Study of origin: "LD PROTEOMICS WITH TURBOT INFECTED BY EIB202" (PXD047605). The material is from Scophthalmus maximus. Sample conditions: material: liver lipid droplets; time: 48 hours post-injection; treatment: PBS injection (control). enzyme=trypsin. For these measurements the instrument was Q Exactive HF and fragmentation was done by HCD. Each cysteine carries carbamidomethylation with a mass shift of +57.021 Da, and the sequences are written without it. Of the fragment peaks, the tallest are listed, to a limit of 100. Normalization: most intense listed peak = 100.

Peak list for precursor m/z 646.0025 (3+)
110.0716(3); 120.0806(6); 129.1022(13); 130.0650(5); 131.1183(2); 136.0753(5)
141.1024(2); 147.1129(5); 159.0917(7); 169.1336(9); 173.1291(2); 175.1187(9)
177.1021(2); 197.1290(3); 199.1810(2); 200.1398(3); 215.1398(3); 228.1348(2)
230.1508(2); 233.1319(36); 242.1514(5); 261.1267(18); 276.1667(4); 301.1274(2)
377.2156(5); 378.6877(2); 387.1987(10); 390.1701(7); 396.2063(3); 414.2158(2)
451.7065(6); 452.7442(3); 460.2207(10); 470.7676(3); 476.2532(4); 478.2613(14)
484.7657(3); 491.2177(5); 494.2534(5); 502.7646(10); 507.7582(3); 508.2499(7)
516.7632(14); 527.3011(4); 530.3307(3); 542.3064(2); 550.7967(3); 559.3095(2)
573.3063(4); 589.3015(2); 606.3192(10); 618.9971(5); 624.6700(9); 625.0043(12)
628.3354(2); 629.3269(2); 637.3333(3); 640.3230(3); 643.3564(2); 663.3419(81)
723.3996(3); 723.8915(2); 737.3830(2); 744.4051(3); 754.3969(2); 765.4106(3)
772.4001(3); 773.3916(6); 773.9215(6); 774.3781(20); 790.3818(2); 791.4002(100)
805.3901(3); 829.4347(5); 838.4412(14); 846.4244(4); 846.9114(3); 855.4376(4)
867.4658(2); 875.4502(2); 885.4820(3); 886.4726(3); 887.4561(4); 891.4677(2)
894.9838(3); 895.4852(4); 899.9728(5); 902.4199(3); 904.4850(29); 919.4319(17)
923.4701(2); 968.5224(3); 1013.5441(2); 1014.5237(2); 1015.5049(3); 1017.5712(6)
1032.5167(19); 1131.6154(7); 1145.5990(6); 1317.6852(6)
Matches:
* M[+15.9949]LETKWNLLQGQTTTR, high
Modified residues: oxidation on M1
Chemical formula: C83H138N24O27S
Theoretical neutral mass: 1934.9884 Da
Explained intensity: 79%
Bond coverage: 15 of 15
Ions assigned: 159.0917 (imm. W), 175.1187 (y_1), 197.1290 (b_2-CH4SO), 200.1398 (internal NL-CO), 228.1348 (internal NL), 230.1508 (internal TK), 233.1319 (a_2), 242.1514 (internal LQ), 261.1267 (b_2), 276.1667 (y_2), 301.1274 (internal WN), 377.2156 (y_3), 387.1987 (y_7-H2O++), 390.1701 (b_3), 396.2063 (y_7++), 414.2158 (internal WNL), 451.7065 (b_7-NH3++), 452.7442 (y_8++), 460.2207 (b_7++), 478.2613 (y_4), 491.2177 (b_4), 507.7582 (b_8-H2O++), 508.2499 (b_8-NH3++), 516.7632 (b_8++), 527.3011 (internal WNLL), 542.3064 (internal KWNL), 573.3063 (b_9++), 606.3192 (y_5), 624.6700 (p-CH4SO+++), 625.0043 (p-CH4SO+++ isotope), 628.3354 (b_10-H2O++), 637.3333 (b_10++), 640.3230 (p-NH3+++), 663.3419 (y_6), 723.3996 (y_12++), 765.4106 (y_13-NH3++), 773.3916 (y_7-H2O), 773.9215 (y_13++), 774.3781 (y_7-NH3), 791.4002 (y_7), 805.3901 (b_6), 829.4347 (y_14-H2O++), 838.4412 (y_14++), 855.4376 (b_7-CH4SO), 886.4726 (y_8-H2O), 887.4561 (y_8-NH3), 894.9838 (y_15++), 895.4852 (y_15++ isotope), 904.4850 (y_8), 919.4319 (b_7), 968.5224 (b_8-CH4SO), 1017.5712 (y_9), 1032.5167 (b_8), 1131.6154 (y_10), 1145.5990 (b_9), 1317.6852 (y_11)